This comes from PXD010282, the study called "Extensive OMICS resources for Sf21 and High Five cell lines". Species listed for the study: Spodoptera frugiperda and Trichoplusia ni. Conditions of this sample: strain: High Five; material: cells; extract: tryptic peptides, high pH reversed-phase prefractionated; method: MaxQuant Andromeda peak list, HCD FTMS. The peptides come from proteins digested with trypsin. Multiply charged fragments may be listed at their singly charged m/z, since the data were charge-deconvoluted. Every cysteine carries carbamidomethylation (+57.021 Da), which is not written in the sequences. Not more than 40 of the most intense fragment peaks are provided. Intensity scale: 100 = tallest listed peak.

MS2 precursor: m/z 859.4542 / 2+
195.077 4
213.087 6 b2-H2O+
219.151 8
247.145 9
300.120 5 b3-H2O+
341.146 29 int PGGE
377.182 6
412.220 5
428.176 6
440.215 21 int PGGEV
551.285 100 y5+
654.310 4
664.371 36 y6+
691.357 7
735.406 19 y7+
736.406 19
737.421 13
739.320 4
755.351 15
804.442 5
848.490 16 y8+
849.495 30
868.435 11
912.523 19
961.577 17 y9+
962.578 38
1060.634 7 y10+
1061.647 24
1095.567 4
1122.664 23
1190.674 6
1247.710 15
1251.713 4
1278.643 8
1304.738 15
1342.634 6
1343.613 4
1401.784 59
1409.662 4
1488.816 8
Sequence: ETSPGGEVLLALPSGYK
Assignment confidence: strong
Molecular formula: C77H124N18O26 | Calculated mass: 1716.8934 Da | Intensity explained: 40% | Backbone bonds with an ion: 6 of 16 | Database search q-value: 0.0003